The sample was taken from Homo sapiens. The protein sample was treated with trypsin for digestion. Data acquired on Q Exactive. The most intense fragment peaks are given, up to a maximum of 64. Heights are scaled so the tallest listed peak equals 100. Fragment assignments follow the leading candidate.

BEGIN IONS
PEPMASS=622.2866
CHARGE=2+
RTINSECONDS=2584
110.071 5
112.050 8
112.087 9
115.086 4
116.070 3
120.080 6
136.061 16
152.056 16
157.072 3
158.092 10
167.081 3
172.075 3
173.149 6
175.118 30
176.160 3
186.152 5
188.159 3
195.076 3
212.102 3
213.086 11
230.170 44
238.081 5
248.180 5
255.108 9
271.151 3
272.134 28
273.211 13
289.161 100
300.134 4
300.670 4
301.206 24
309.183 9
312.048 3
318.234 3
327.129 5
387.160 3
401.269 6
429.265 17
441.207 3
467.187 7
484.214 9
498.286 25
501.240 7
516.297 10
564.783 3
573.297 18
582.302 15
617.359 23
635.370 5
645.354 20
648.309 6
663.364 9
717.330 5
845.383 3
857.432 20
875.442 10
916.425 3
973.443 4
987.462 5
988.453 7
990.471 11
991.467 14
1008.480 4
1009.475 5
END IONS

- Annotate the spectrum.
  y1 +R: 175.118
y2 +N: 289.161
y4 +PD: 501.240
y5 +F: 648.309
b1 +(tmt)-A: 301.206
b2 +Q: 429.265
y1-NH3: 158.092
y2-H2O: 271.151
y2-NH3: 272.134
y3-NH3: 387.160
y4-NH3: 484.214
y6-H3PO4: 717.330
y7-H3PO4: 845.383
b3-H3PO4: 498.286
b4-H3PO4: 645.354
b6-H3PO4: 857.432
a1: 273.211
a2: 401.269
precursor-H3PO4^2+: 573.297
int(PD): 213.086
int(PDN): 327.129
immonium R-NH3: 112.087
immonium F: 120.080
whole tag: 230.170

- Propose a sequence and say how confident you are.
  (tmt)-AQS(ph)FPDNR
Assignment confidence: confident

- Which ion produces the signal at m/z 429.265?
  Peak at m/z 429.265, assigned b2: the first 2 residues (AQ), charge 1+.

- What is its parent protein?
  Mitogen-activated protein kinase kinase kinase 3 (MAP3K3, Q99759), residues 248 to 255.

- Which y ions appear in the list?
  y1, y2, y4 and y5.

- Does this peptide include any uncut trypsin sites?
  No site was missed.